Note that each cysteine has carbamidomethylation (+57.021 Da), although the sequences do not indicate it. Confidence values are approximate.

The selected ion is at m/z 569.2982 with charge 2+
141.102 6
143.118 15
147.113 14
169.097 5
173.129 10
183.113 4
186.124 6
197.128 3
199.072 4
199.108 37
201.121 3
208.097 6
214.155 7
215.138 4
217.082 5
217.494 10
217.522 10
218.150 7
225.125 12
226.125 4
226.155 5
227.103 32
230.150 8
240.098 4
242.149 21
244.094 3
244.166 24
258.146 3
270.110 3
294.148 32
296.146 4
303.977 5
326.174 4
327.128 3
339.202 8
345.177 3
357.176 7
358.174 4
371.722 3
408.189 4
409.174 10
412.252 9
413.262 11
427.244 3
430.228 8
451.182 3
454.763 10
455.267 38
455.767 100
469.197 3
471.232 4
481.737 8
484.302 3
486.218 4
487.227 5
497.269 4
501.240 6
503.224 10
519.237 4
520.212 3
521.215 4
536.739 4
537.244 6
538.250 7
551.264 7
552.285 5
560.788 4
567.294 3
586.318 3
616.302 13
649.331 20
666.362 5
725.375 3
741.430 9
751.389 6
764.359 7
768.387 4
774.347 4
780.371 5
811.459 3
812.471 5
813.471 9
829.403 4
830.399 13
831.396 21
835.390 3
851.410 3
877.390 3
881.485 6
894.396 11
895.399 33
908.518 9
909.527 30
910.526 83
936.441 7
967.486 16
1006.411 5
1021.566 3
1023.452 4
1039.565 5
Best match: AVSEALHPDAK (confidence 55%); alternatively QLEIHSPDAK (confidence 35%)
More than one peptide fits the precursor and some of the fragments.
Neutral mass: 1136.582 Da
Fragment ions, assuming the first:
967.49 y9
143.12 a2
147.11 y1
430.23 y4
230.15 a3
218.15 y2
560.79 parent-NH3(2+)
201.12 y2-NH3
258.15 b3
567.29 y5

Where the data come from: The sample analysed here came from Bos taurus. Sample details: material: testes parenchyma. Proteins were digested with trypsin. For these measurements the instrument was Q Exactive and fragmentation was done by HCD.